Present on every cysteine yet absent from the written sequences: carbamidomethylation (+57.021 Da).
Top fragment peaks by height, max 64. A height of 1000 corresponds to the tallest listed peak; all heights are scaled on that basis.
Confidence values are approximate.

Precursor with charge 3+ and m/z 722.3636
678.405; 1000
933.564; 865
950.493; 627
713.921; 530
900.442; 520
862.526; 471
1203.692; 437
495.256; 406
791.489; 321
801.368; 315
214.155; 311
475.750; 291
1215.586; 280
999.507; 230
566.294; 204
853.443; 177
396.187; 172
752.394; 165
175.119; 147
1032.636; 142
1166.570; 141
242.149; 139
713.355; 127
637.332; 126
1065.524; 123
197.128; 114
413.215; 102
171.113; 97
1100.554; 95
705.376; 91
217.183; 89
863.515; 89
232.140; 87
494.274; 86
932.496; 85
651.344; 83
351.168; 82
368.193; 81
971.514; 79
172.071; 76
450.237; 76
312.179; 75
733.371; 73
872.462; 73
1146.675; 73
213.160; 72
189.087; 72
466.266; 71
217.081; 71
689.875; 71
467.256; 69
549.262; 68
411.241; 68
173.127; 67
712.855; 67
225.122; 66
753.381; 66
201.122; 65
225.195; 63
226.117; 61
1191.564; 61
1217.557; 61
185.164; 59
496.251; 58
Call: DTEGRLEVVTDPTTNAGYVK, probability 99%
Theoretical neutral mass: 2164.0648 Da
Explained intensity: 32%
Cleavages seen: 10 of 19
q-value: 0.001
Protein match: Cadherin-17 (Cdh17, Q9R100)
Organism: Mus musculus
Neutral mass: 2164.069 Da
Specificity: one end was not made by the enzyme
Fragment matches:
678.405; 1000 [?]
933.564; 865 [?]
950.493; 627 [y9]
713.921; 530 [?]
900.442; 520 [b8]
862.526; 471 [?]
1203.692; 437 [?]
495.256; 406 [?]
791.489; 321 [?]
801.368; 315 [b7]
214.155; 311 [?]
475.750; 291 [y9 2+]
1215.586; 280 [b11]
999.507; 230 [b9]
566.294; 204 [?]
853.443; 177 [y8]
396.187; 172 [?]
752.394; 165 [y7]
175.119; 147 [?]
1032.636; 142 [?]
1166.570; 141 [y11]
242.149; 139 [?]
713.355; 127 [?]
637.332; 126 [?]
1065.524; 123 [y10]
197.128; 114 [?]
413.215; 102 [?]
171.113; 97 [?]
1100.554; 95 [b10]
705.376; 91 [?]
217.183; 89 [?]
863.515; 89 [?]
232.140; 87 [?]
494.274; 86 [?]
932.496; 85 [y9-H2O]
651.344; 83 [y6]
351.168; 82 [?]
368.193; 81 [y7-NH3 2+]
971.514; 79 [a9]
172.071; 76 [?]
450.237; 76 [?]
312.179; 75 [?]
733.371; 73 [?]
872.462; 73 [?]
1146.675; 73 [?]
213.160; 72 [?]
189.087; 72 [a2]
466.266; 71 [y4]
217.081; 71 [b2]
689.875; 71 [?]
467.256; 69 [?]
549.262; 68 [?]
411.241; 68 [?]
173.127; 67 [?]
712.855; 67 [?]
225.122; 66 [y4-NH3 2+]
753.381; 66 [?]
201.122; 65 [?]
225.195; 63 [?]
226.117; 61 [?]
1191.564; 61 [?]
1217.557; 61 [?]
185.164; 59 [?]
496.251; 58 [?]

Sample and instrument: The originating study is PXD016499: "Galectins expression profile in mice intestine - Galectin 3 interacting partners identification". Species sampled: Mus musculus. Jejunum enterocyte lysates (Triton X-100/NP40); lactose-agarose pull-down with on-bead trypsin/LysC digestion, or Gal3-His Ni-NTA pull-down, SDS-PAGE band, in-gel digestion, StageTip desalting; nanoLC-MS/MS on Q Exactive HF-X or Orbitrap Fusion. The digesting enzyme was trypsin. Acquired with HCD fragmentation.